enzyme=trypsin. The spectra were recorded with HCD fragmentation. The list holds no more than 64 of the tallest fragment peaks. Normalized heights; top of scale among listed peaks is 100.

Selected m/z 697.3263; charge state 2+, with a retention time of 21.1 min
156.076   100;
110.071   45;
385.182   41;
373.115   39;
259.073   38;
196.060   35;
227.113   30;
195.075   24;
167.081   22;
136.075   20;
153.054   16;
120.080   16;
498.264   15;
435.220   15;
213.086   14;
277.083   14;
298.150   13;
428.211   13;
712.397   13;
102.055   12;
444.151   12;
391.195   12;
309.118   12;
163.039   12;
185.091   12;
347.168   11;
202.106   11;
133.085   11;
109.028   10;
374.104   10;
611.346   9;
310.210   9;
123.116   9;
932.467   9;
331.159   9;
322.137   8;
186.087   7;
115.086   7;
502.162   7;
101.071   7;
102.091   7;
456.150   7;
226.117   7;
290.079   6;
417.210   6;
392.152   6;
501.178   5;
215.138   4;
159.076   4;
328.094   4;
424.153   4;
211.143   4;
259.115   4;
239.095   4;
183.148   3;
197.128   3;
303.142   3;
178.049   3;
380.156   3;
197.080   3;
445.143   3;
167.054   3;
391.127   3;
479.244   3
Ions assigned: 156.076 [y1] | 110.071 [immonium H] | 385.182 [y4] | 373.115 [b3-H2O] | 259.073 [b2-H2O] | 227.113 [y2] | 136.075 [immonium Y] | 498.264 [y5] | 435.220 [GYTL internal] | 213.086 [b2-CH4SO] | 277.083 [b2] | 298.150 [y3] | 712.397 [y7] | 102.055 [a1] | 444.151 [b4-H2O] | 374.104 [b3-NH3] | 611.346 [y6] | 322.137 [GYT internal] | 186.087 [NA internal] | 502.162 [b5-NH3] | 501.178 [b5-H2O] | 215.138 [TL internal] | 159.076 [SA internal] | 197.128 [TL-H2O internal] | 445.143 [b4-NH3] | 391.127 [b3]
Assignment: EM(ox)NAGYTLISAAH
Probability: 99%
Modifications: oxidation on M2; Error: +2.6 ppm; Cleavages seen: 9 of 12; Measured neutral mass: 1392.638 Da; Specificity: one end was not made by the enzyme; Stretches of unproven order: E1-M2, A4-Y6